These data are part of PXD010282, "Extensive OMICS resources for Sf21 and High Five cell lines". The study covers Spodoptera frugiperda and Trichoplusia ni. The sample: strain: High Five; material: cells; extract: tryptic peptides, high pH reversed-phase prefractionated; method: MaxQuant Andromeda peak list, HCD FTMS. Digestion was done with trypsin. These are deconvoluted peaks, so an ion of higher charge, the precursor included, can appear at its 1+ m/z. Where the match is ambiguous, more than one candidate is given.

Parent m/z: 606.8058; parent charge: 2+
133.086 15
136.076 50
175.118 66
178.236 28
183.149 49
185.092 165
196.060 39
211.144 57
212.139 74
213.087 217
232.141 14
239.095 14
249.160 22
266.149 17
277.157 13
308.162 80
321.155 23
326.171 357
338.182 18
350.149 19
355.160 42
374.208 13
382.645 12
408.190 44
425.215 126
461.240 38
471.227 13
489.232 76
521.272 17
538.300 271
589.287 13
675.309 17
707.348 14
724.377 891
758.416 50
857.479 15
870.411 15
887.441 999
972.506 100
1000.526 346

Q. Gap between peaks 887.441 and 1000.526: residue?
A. It works out to 113.085, which fits leucine or isoleucine (L/I) (residue mass 113.084).

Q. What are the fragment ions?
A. 136.076 [Y immonium]; 175.118 [y1+]; 183.149 [internal PL-CO]; 185.092 [a2+]; 211.144 [internal PL]; 213.087 [b2+]; 249.160 [internal LY-CO]; 277.157 [internal LY]; 308.162 [b3-H2O+]; 321.155 [y2-NH3+]; 326.171 [b3+]; 338.182 [y2+]; 350.149 [internal YW]; 374.208 [internal PLY]; 408.190 [y3-NH3+]; 425.215 [y3+]; 461.240 [a4+]; 471.227 [b4-H2O+]; 489.232 [b4+]; 521.272 [y4-NH3+]; 538.300 [y4+]; 675.309 [b5+]; 707.348 [y5-NH3+]; 724.377 [y5+]; 870.411 [y6-NH3+]; 887.441 [y6+]; 1000.526 [y7+]

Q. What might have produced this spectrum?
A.
1. DPLYWISYR (confident)

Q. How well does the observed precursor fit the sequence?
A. The mass error is -0.4 ppm, as the calculated m/z is 606.8060.